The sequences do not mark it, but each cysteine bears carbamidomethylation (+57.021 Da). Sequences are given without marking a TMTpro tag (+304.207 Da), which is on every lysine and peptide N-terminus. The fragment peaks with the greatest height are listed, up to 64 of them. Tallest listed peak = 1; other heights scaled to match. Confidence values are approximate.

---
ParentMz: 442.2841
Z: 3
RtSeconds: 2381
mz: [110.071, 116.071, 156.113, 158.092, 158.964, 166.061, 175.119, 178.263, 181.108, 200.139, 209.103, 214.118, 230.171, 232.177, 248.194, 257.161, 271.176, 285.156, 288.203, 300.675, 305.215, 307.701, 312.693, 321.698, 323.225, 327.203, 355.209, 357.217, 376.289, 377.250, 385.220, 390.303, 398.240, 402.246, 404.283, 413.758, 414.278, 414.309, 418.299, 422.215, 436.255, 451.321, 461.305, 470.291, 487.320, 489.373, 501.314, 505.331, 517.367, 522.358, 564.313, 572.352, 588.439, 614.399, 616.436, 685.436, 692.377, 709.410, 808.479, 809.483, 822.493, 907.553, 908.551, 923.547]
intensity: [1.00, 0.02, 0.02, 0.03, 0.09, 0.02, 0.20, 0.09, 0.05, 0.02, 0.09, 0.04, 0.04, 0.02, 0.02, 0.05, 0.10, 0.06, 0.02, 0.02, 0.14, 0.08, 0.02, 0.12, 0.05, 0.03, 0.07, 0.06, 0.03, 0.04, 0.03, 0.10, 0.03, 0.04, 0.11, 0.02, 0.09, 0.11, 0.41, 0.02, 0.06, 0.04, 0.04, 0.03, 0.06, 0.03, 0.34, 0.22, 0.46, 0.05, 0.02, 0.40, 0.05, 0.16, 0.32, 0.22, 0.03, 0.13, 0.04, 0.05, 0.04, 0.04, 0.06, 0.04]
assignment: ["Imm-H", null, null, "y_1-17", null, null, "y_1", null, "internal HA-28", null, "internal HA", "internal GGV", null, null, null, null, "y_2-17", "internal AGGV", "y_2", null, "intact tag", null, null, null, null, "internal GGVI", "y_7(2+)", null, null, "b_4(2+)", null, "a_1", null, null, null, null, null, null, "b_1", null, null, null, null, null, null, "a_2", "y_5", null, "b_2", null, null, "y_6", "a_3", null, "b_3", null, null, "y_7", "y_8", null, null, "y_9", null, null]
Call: IVVHAGGVIR
Confidence: confident
Modified residues: only the fixed ones; Matched intensity: 64%; Measured neutral mass: 1323.830 Da; Order not fixed by the main ion series: G6-V8

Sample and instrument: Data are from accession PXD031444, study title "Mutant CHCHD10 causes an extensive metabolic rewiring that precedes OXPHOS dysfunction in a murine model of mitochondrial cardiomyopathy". The sample was obtained from Mus musculus. Sample details: material: heart. The peptides result from digestion with trypsin. Instrument and fragmentation method: Orbitrap Fusion Lumos, HCD.